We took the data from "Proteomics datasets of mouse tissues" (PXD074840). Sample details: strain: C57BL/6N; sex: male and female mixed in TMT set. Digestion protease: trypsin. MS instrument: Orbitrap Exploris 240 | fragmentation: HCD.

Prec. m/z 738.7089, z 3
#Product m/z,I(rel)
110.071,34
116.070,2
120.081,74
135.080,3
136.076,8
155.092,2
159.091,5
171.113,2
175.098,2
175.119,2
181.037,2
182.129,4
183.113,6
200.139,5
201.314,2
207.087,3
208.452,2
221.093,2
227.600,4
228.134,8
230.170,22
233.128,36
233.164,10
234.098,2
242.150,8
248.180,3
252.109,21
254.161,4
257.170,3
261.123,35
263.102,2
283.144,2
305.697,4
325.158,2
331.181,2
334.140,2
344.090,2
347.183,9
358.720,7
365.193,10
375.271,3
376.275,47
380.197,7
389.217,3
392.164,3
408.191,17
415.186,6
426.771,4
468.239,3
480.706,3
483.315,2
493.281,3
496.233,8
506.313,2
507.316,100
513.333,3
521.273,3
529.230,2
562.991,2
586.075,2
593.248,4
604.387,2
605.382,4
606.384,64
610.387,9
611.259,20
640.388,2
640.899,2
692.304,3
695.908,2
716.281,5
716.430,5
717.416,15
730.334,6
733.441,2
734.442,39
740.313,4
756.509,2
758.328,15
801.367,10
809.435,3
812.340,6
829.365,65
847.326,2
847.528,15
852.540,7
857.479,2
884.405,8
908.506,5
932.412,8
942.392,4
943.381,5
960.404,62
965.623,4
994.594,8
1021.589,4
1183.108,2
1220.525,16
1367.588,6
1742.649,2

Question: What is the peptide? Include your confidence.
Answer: HNIMDFAMPYFIQVMK[TMT6plex]
Est. probability: 99%

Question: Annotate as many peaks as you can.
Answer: immonium H (110.071), immonium F (120.081), immonium Y (136.076), int NI-CO (200.139), int NI (228.134), cleaved tag (230.170), int PY-CO (233.128), b2-H2O (234.098), int IQ (242.150), b2 (252.109), y2++ (254.161), int PY (261.123), int DF (263.102), int DFA (334.140), b3-H2O (347.183), b3 (365.193), y1 (376.275), int FIQ (389.217), int MPY (392.164), int PYF (408.191), b7++ (415.186), a4 (468.239), b8++ (480.706), b4 (496.233), y2 (507.316), int PYFI (521.273), b9++ (529.230), b5-H2O (593.248), y3 (606.384), b5 (611.259), y4-H2O (716.430), y4-NH3 (717.416), a6 (730.334), y4 (734.442), b6-H2O (740.313), b6 (758.328), a7 (801.367), b7-NH3 (812.340), b7 (829.365), y5 (847.528), a8 (932.412), b8-H2O (942.392), b8-NH3 (943.381), b8 (960.404), y6 (994.594), b10 (1220.525), b11 (1367.588)

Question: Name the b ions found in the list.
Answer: b2, b3, b4, b5, b6, b7, b8, b9, b10 and b11.

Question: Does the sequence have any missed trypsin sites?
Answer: None.